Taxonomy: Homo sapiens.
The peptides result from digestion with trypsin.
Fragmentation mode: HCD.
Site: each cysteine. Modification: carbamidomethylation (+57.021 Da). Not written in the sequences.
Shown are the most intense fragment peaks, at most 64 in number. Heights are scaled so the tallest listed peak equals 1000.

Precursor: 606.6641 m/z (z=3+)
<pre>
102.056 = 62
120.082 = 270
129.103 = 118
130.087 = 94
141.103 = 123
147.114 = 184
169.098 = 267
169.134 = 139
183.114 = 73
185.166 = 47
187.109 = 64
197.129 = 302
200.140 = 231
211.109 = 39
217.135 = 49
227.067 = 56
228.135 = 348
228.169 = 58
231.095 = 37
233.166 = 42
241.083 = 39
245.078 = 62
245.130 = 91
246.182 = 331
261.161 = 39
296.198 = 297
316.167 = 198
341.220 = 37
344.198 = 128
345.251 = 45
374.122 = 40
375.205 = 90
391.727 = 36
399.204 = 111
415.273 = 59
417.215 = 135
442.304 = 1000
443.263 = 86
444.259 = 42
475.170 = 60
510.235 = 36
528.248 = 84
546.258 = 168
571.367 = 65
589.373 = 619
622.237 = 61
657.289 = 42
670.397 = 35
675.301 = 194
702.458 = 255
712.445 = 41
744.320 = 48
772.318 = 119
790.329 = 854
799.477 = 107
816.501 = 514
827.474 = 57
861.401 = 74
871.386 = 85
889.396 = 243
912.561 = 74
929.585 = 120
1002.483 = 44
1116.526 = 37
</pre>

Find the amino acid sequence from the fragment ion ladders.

The 3+ precursor at m/z 606.6641 corresponds to a neutral mass of 1816.970 Da.

y series from the C-terminal end, starting value H2O + H+ (19.018):
y1 147.114: +128.096 = K
y2 246.182: +99.068 = V
y3 345.251: +99.069 = V
y4 442.304: +97.053 = P
y5 589.373: +147.069 = F
y6 702.458: +113.085 = L/I
y7 816.501: +114.043 = N
y8 929.585: +113.084 = L/I
Remainder from the last y ion to MH+: 888.39 = a stretch of undetermined residues

b-ion ladder, read starting at the N-terminus, from a single proton (1.007):
b2 169.098: +168.091 = a gap consistent with A + P
b3 316.167: +147.069 = F
b4 417.215: +101.048 = T
b5 546.258: +129.043 = E
b6 675.301: +129.043 = E
b7 790.329: +115.028 = D
b8 889.396: +99.067 = V
b9 1002.483: +113.087 = L/I
b10 1116.526: +114.043 = N

These steps get as far as <168.091>FTEEDVLNLFPVVK, leaving the gaps open. Each L may be isoleucine.

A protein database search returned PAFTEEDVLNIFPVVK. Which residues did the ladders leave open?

PA accounts for the 168.091 gap (calc. 168.090).
Peptide mass: 1816.961 Da (calculated).

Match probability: 99%
Interpreted peaks:
147.114: y1
246.182: y2
345.251: y3
442.304: y4
589.373: y5
702.458: y6
816.501: y7
929.585: y8
169.098: b2
316.167: b3
417.215: b4
546.258: b5
675.301: b6
790.329: b7
889.396: b8
1002.483: b9
1116.526: b10
129.103: y1-H2O
130.087: y1-NH3
228.169: y2-H2O
799.477: y7-NH3
912.561: y8-NH3
399.204: b4-H2O
528.248: b5-H2O
657.289: b6-H2O
772.318: b7-H2O
871.386: b8-H2O
141.103: a2
861.401: a8
169.134: int. PV-CO
197.129: int. PV
200.140: int. LN-CO
217.135: int. FP-CO
227.067: int. ED-H2O
228.135: int. LN
233.166: int. IF-CO
245.078: int. ED
245.130: int. FP
261.161: int. IF
296.198: int. PVV
341.220: int. LNI
344.198: int. FPV
374.122: int. EED
375.205: int. NIF
475.170: int. TEED
102.056: immonium E
120.082: immonium F